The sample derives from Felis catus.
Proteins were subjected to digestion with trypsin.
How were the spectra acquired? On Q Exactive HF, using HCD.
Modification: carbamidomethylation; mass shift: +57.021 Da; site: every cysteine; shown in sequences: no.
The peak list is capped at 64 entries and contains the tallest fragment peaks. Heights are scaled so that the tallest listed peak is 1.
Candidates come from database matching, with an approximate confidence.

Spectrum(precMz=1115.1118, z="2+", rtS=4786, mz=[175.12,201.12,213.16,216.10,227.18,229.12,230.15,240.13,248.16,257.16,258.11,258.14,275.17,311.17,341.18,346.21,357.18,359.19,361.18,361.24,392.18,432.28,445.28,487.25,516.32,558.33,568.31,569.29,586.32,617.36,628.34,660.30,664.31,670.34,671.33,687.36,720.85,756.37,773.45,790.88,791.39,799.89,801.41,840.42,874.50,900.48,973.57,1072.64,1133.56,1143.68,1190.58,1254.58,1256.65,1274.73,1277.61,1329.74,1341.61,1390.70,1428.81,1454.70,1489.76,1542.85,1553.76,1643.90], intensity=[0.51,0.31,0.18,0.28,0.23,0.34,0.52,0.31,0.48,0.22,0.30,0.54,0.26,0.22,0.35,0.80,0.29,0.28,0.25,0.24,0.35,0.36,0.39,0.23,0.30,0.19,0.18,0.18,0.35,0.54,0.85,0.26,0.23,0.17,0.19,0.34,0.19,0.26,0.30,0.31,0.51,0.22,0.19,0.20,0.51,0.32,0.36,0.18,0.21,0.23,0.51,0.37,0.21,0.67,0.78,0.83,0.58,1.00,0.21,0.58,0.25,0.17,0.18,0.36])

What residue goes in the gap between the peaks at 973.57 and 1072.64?
A residue mass of 99.07, that of valine (V), matches the observed gap of 99.07.

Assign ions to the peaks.
275.17 y2+, 346.21 y3+, 445.28 y4+, 516.32 y5+, 617.36 y6+, 773.45 y8+, 874.50 y9+, 973.57 y10+, 1072.64 y11+, 1143.68 y12+, 1329.74 y14+, 1428.81 y15+, 1542.85 y16+, 1643.90 y17+, 230.15 b2+, 359.19 b3+, 487.25 b4+, 586.32 b5+, 687.36 b6+, 801.41 b7+, 900.48 b8+, 1256.65 b12+, 257.16 y2-H2O+, 258.14 y2-NH3+, 628.34 y13-NH3++, 341.18 b3-H2O+, 568.31 b5-H2O+, 569.29 b5-NH3+, 670.34 b6-NH3+, 558.33 a5+, 201.12 internal-VT, 216.10 internal-TN, 258.11 internal-EQ, 357.18 internal-EQV

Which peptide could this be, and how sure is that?
TKEQVTNVGEAVVTGVTAVAQK (99%)
Likely also present: DLYANTVLSGGTTM[Oxidation]YPGIADR (2+), giving 175.12 y1+, 229.12 b2+, 361.18 y3+, 392.18 b3+, 1254.58 y12+, 1341.61 y13+, 1454.70 y14+, 1553.76 y15+